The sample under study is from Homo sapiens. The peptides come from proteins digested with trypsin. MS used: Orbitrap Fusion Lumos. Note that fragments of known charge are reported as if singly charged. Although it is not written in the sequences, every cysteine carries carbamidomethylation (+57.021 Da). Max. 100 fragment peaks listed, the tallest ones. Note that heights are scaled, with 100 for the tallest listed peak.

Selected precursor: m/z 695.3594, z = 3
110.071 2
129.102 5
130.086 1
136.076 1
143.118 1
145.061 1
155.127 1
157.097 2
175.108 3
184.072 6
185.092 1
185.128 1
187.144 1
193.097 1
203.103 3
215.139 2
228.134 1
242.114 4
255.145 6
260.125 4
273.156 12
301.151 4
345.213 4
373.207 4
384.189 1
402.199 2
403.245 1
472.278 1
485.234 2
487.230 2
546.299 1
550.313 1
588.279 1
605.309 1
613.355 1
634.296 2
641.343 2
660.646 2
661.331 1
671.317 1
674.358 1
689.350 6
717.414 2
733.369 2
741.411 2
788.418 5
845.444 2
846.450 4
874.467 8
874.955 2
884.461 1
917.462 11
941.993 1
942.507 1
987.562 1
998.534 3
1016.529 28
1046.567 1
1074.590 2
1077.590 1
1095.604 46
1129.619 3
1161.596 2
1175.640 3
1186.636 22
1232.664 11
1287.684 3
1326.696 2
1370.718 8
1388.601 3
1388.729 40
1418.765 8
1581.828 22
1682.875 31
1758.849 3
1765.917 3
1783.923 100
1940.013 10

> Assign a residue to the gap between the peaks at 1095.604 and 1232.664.
Gap 137.060: histidine (H), residue mass 137.059.

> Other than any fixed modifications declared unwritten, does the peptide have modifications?
Yes, report a heavy SILAC label on R20.

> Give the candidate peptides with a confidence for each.
GSGVTTYSVHPGTVQSELVR[+10.0083]
Est. probability: 99%

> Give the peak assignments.
1783.923 -> y16, 1095.604 -> y10, 1682.875 -> y15, 1581.828 -> y14, 273.156 -> a4, 1232.664 -> y11, 1940.013 -> y18, 1418.765 -> y13, 689.350 -> precursor-H2O 3+, 184.072 -> b3-H2O, 129.102 -> internal-GV-CO, 301.151 -> b4, 203.103 -> internal-TT, 175.108 -> internal-TT-CO, 1765.917 -> y16-H2O, 741.411 -> y6, 402.199 -> b5, 110.071 -> H immonium, 157.097 -> internal-GV, 485.234 -> b6-H2O, 487.230 -> internal-YSVH, 185.092 -> internal-TT-H2O, 941.993 -> y17 2+, 384.189 -> b5-H2O, 1077.590 -> y10-H2O, 136.076 -> Y immonium, 185.128 -> y1, 145.061 -> b2, 613.355 -> y5, 228.134 -> internal-VQ

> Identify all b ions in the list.
b2, b4 and b5.

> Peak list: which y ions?
y1, y5, y6, y10, y11, y13, y14, y15, y16, y17 and y18.

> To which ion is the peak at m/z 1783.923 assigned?
The annotation at m/z 1783.923 is y16, which stands for the last 16 residues (TTYSVHPGTVQSELVR), charge 1+.